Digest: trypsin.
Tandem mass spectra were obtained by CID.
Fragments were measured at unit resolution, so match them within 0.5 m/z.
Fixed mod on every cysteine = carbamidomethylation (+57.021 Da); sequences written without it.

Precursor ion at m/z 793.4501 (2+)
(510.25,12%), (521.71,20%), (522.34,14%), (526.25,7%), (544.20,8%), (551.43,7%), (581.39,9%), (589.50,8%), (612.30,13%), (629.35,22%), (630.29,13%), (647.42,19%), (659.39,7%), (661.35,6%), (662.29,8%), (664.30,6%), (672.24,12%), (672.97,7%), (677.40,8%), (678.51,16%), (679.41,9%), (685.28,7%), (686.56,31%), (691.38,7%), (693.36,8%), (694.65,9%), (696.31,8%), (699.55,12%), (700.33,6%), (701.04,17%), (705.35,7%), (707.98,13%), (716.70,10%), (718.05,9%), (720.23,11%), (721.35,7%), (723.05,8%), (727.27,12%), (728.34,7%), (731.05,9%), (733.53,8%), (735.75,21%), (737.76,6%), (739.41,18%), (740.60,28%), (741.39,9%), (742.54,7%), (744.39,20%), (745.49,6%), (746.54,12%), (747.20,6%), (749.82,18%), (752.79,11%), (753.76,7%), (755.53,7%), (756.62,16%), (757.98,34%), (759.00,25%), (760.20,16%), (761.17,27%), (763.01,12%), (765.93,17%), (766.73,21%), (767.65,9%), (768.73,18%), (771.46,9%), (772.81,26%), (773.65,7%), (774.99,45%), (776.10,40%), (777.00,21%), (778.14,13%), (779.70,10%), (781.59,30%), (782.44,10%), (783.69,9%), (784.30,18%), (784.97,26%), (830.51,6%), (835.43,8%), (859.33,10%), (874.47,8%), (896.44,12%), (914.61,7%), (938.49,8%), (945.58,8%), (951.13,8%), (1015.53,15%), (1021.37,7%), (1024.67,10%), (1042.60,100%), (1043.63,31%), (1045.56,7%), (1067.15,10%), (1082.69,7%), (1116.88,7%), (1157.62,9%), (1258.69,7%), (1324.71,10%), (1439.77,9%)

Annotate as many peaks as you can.
b(5)-18 (526.25), b(5) (544.20), y(12)(2+) (686.56), y(6) (727.27), y(6) 13C (728.34), prec-18(2+) (784.30), b(8) (859.33), y(7) (874.47), y(8) (945.58), b(9) (1015.53), y(9) (1042.60), y(9) 13C (1043.63), y(10) (1157.62), y(11) (1258.69), b(12) (1324.71), b(13) (1439.77)

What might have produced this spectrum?
TLLTDPAFRPLVDK, 99%

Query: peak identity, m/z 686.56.
The peak at m/z 686.56 is the ion y(12)(2+), which here means the last 12 residues (LTDPAFRPLVDK), charge 2+.

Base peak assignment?
The peak at m/z 1042.60 belongs to y(9), i.e. the last 9 residues (PAFRPLVDK), charge 1+.

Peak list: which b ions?
b5, b8, b9, b12 and b13.

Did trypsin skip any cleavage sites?
There are none.